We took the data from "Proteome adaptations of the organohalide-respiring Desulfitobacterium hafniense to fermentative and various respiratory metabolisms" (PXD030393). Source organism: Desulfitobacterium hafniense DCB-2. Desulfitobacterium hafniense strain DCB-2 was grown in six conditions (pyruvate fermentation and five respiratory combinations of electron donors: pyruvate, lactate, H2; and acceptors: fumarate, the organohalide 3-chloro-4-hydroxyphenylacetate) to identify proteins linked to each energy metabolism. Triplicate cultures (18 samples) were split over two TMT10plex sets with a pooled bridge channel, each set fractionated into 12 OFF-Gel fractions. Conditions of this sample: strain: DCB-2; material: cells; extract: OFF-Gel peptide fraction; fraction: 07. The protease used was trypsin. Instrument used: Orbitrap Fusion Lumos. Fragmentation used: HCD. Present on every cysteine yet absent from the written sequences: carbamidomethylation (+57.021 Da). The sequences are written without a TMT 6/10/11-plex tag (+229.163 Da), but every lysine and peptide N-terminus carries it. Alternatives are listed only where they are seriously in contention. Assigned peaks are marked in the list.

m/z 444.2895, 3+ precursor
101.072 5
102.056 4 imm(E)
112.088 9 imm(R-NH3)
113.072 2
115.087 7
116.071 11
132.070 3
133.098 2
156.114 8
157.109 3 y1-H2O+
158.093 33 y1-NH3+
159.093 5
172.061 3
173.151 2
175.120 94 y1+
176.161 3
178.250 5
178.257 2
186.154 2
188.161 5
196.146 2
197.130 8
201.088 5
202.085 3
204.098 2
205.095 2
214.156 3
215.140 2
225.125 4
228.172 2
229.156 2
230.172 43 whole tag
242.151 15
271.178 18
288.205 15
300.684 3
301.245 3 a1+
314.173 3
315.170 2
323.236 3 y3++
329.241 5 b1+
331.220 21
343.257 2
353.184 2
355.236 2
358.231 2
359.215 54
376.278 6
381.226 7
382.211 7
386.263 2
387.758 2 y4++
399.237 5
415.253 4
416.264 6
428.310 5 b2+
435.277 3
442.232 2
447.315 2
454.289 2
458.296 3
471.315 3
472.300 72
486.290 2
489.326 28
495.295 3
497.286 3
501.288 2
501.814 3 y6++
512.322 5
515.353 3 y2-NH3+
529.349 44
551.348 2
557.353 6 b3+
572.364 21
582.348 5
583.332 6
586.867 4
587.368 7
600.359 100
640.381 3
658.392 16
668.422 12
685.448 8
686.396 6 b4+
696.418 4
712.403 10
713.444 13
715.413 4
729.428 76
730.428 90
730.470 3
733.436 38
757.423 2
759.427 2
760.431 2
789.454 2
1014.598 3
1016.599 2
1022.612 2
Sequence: VVEEIKR
Confidence: likely, 80%
Alternative assignments: VVEEKIR (long shot, 5%)
These differ by one swap of neighbours.
Measured neutral mass: 1329.847 Da